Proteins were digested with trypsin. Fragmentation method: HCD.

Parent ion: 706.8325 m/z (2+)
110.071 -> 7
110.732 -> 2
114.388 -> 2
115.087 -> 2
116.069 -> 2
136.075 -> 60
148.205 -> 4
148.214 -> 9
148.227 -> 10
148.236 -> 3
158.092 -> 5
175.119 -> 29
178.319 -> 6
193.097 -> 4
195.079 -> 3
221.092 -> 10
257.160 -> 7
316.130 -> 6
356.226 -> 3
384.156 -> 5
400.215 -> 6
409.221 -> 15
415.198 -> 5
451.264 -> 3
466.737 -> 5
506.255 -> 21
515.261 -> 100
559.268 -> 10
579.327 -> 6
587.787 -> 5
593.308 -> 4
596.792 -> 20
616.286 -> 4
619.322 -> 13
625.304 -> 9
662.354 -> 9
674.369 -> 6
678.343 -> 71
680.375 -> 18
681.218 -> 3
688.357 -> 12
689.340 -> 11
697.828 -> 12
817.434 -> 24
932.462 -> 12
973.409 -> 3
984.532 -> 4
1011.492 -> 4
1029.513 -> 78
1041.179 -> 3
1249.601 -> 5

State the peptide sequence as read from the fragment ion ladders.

The precursor m/z of 706.8325 at charge 2+ translates to a neutral mass of 1411.650 Da.

y series, reading in from the C-terminus, initial value water plus a proton (19.018):
y1 175.119: +156.101 = R
y3 451.264: +276.145 = a gap that fits L/I + Y (order open)
y4 579.327: +128.063 = Q
y5 680.375: +101.048 = T
y6 817.434: +137.059 = H
y7 932.462: +115.028 = D
y8 1029.513: +97.051 = P
y10 1249.601: +220.088 = a gap that fits G + Y (order open)
The last y ion falls 163.06 short of MH+, which corresponds to Y

b ions, from the N-terminus, starting at a proton (1.007):
b2 221.092: +220.085 = a gap that fits G + Y (order open)
b3 384.156: +163.064 = Y

b 221.092 plus y 1249.601 differs from the neutral mass plus two protons by 57.03 = G

So far the sequence reads YGYPDHTQ[276.145]R, with masses in place of the unread parts.

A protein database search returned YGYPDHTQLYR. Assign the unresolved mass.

276.145 = LY (calculated 276.147)
Total: 1411.652 Da calculated, 1411.650 Da from the precursor.

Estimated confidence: almost certain, 99%
Ion assignments: y8 2+ (515.261); y8 (1029.513); Imm-Y (136.075); y1 (175.119); y6 (817.434); y8-H2O 2+ (506.255); y9 2+ (596.792); y5 (680.375); y6 2+ (409.221); precursor-H2O 2+ (697.828); y7 (932.462); b2 (221.092); y10 2+ (625.304); Imm-H (110.071); y6-H2O 2+ (400.215); y4 (579.327); y9-H2O 2+ (587.787); y10 (1249.601); y1-NH3 (158.092); y7 2+ (466.737); b3 (384.156); a2 (193.097); y3 (451.264)